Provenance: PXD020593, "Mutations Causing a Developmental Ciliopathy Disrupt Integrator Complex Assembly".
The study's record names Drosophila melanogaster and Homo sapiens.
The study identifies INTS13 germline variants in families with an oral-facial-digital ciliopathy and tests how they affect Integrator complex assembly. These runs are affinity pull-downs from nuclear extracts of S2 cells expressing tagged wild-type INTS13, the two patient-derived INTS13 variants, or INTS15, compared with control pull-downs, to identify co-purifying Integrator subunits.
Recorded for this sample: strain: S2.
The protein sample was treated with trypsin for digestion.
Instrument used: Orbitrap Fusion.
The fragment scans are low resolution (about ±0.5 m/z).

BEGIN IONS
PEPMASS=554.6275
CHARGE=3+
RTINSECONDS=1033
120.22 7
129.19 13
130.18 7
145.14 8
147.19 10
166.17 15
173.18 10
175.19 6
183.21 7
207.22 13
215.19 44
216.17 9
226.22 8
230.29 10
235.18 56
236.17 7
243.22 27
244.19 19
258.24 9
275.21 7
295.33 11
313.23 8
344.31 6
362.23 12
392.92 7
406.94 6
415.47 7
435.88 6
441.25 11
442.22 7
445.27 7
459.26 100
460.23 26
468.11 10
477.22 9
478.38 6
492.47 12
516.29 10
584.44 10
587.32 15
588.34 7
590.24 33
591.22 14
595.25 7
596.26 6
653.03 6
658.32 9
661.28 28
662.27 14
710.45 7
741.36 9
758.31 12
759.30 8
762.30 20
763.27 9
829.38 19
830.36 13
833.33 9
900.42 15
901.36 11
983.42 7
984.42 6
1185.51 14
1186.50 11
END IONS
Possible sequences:
1. LEPHPLAAATAMPSQK - 99%
Mods: none
Chemical formula: C73H120N20O22S
Monoisotopic mass: 1660.8607 Da
Error: -0.0 ppm
Bonds covered: 10 of 15
Neutral mass: 1660.861 Da
Fragment annotation: 459.26 [y4]; 215.19 [a2]; 590.24 [y5]; 661.28 [y6]; 243.22 [b2]; 460.23 [y4 isotope]; 762.30 [y7]; 829.38 [b8]; 900.42 [b9]; 662.27 [y6 isotope]; 591.22 [y5 isotope]; 1185.51 [y12 or b12-H2O]; 362.23 [y3]; 758.31 [b7 or b15++]; 901.36 [b9 isotope]; 230.29 [y4++ or b4-H2O++]; 584.44 [y12-H2O++]; 147.19 [y1]; 477.22 [b4]; 833.33 [y8]; 763.27 [y7 isotope]; 275.21 [y2]; 983.42 [b10-H2O]; 710.45 [y14++]